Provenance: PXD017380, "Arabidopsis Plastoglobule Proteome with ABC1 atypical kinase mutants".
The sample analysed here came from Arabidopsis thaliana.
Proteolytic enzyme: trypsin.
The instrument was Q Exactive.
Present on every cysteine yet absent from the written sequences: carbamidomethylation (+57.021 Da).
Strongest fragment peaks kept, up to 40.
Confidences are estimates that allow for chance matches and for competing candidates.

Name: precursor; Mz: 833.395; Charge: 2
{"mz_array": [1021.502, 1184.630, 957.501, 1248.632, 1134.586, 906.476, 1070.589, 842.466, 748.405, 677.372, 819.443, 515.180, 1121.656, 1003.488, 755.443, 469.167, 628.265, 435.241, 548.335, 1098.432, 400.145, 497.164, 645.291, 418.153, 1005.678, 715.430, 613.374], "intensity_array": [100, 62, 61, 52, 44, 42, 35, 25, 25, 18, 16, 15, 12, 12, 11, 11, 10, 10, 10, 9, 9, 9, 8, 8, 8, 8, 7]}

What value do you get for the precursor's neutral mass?
1664.775 Da, where the mass equals 2 times (m/z − 1.00728).

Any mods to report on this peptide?
Yes. On the peptide: oxidation on M14.

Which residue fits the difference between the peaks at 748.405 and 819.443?
Gap 71.038: alanine (A), residue mass 71.037.

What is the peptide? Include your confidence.
GSDSANLDSAAEIM[+15.9949]IR
Match confidence: firm

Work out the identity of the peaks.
[(400.145, "b5-H2O+"), (435.241, "y3+"), (515.180, "b6-NH3+"), (628.265, "b7-NH3+"), (645.291, "b7+"), (677.372, "y5+"), (748.405, "y6+"), (755.443, "y7-CH4SO+"), (819.443, "y7+"), (906.476, "y8+"), (957.501, "y9-CH4SO+"), (1003.488, "y9-H2O+"), (1021.502, "y9+"), (1070.589, "y10-CH4SO+"), (1134.586, "y10+"), (1184.630, "y11-CH4SO+"), (1248.632, "y11+")]